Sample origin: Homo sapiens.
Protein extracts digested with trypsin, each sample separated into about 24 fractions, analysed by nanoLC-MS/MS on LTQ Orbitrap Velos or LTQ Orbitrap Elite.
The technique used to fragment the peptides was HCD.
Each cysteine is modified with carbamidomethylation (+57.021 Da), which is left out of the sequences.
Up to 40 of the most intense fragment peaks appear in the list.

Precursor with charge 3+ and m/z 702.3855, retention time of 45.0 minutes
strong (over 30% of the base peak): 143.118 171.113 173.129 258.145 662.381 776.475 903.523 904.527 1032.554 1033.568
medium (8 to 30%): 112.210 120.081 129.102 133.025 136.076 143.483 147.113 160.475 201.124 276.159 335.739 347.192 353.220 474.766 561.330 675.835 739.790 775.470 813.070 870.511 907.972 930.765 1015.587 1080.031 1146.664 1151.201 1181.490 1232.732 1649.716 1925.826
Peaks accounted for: {"147.113": "y1+ +K", "276.159": "y2+ +E", "347.192": "y3+ +A", "561.330": "y5+ +TL", "662.381": "y6+ +T", "775.470": "y7+ +L", "903.523": "y8+ +Q", "1032.554": "y9+ +E", "129.102": "y1-H2O+", "258.145": "y2-H2O+"}
Candidates, best first:
#1 [+42.0106]-SSTTKRGLSIEQLTTLAEK (very likely, 90%)
Chemical formula: C89H157N25O33; Calculated mass: 2104.1376 Da; Error: -1.4 ppm; Intensity explained: 30%; Backbone bonds with an ion: 8 of 18; Protein: Signal transducer and activator of transcription 3 (STAT3, P40763); Organism: Homo sapiens; Residues whose order the peaks leave open: S1-I10, T15-L16